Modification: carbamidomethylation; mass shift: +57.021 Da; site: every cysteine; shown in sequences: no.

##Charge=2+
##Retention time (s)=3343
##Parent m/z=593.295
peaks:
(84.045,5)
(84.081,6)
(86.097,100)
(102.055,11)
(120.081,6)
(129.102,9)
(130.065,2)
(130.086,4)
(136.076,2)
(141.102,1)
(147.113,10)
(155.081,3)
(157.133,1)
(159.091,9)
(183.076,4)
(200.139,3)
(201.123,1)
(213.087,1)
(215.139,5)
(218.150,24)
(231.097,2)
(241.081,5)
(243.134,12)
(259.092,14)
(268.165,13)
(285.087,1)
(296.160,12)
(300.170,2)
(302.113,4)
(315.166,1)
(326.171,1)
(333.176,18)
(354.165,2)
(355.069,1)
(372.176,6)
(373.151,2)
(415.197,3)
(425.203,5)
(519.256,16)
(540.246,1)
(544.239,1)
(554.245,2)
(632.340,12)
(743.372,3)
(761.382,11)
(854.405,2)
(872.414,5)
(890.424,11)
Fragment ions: a1 84.045, immonium K-17 84.081, immonium L/I 86.097, immonium E 102.055, y1-18 129.102, y1-17 130.086, y1 147.113, a2 155.081, immonium W 159.091, b2 183.076, y2-18 200.139, y2-17 201.123, int. IE-28 215.139, y2 218.150, int. EE-28 231.097, int. EE-18 241.081, int. IE 243.134, int. EE 259.092, a3 268.165, b3 296.160, int. LW 300.170, int. WD 302.113, y3-18 315.166, y3 333.176, int. IEE-18 354.165, int. IEE 372.176, int. WDA 373.151, int. LWD 415.197, b4 425.203, y4 519.256, int. ELWD 544.239, b5 554.245, y5 632.340, y6-18 743.372, y6 761.382, y7-18 872.414, y7 890.424
Match: (pyro)-QAIEELWDAK
ID confidence: 0.99
Modifications: cyclisation to pyroglutamate on the N-terminus; Formula: C54H80N12O18; Calculated mass: 1184.5714 Da; Intensity explained: 95%; Cleavages seen: 8 of 9; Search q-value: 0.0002; Taxon: Acetivibrio thermocellus; Stretches of unproven order: Q1-A2

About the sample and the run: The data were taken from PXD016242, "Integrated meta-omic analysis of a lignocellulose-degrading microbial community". Sample conditions: organism: SEM1b microbial consortium (Ruminiclostridium thermocellum, Coprothermobacter proteolyticus, Methanothermobacter thermautotrophicus and others); material: cells from culture; medium: spruce cellulose medium; time: 23 h. The protease used was trypsin. Peptides were fragmented with HCD and the spectra were recorded on Q Exactive.